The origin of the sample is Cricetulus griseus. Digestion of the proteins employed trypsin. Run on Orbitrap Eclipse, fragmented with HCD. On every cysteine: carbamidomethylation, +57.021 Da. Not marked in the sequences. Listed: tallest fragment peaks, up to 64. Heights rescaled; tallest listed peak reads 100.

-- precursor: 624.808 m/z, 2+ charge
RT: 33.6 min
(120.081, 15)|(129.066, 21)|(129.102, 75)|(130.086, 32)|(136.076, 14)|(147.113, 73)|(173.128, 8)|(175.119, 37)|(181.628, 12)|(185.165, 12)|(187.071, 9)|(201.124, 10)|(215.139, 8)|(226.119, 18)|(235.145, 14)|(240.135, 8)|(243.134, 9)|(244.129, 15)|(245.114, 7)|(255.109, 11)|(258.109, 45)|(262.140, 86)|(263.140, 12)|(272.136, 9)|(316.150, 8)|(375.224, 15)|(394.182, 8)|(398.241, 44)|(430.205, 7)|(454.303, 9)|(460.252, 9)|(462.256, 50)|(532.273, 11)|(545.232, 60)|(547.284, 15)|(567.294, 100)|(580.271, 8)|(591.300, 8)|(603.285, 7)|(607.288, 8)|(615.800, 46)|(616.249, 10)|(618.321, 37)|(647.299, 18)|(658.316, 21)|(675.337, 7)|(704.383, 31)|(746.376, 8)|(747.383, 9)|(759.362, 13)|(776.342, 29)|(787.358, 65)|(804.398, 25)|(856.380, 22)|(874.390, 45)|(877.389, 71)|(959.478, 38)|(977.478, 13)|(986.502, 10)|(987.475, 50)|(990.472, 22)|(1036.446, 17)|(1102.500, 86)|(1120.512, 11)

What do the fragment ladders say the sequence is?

The precursor m/z of 624.808 at charge 2+ translates to a neutral mass of 1247.601 Da.

The y ladder begins at 19.018 (water plus a proton) and is read from the C-terminus:
y1 147.113: +128.095 = K
y2 262.140: +115.027 = D
y3 375.224: +113.084 = L/I
y4 462.256: +87.032 = S
y5 591.300: +129.044 = E
y6 704.383: +113.083 = L/I
y ion 977.478: +273.095 = a gap, perhaps C(+57.02) + L/I, or S + W
Taking the last y ion from MH+ leaves 271.13 = a gap, perhaps D + R

The b ladder begins at 1.007 (a proton) and is read from the N-terminus:
b2 272.136: +271.129 = a gap, perhaps D + R
b4 430.205: +158.069 = a gap, perhaps A + S, or G + T
b5 545.232: +115.027 = D
b6 658.316: +113.084 = L/I
b7 787.358: +129.042 = E
b8 874.390: +87.032 = S
b9 987.475: +113.085 = L/I
b10 1102.500: +115.025 = D
Whole peptide (MH+, less water) minus the last b ion: 128.10 = K

What the steps support is {271.129}{158.069}DLESLDK; they leave the rest open. I and L are not distinguished.

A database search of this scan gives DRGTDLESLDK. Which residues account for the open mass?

271.129 = DR (calculated 271.128)
158.069 = GT (calculated 158.069)
Its calculated mass is 1247.599 Da, and the precursor gives 1247.601.

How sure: 0.99
Peaks accounted for:
* 129.102 = y1-H2O
* 130.086 = y1-NH3
* 147.113 = y1
* 173.128 = internal SL-CO
* 201.124 = internal SL
* 215.139 = internal LE-CO
* 243.134 = internal LE
* 244.129 = y2-H2O
* 245.114 = y2-NH3
* 255.109 = b2-NH3
* 262.140 = y2
* 272.136 = b2
* 316.150 = internal SLD
* 375.224 = y3
* 394.182 = b7++
* 430.205 = b4
* 462.256 = y4
* 545.232 = b5
* 567.294 = y10++
* 591.300 = y5
* 615.800 = prec-H2O++
* 658.316 = b6
* 704.383 = y6
* 759.362 = a7
* 787.358 = b7
* 856.380 = b8-H2O
* 874.390 = b8
* 959.478 = a9
* 977.478 = y9
* 987.475 = b9
* 1102.500 = b10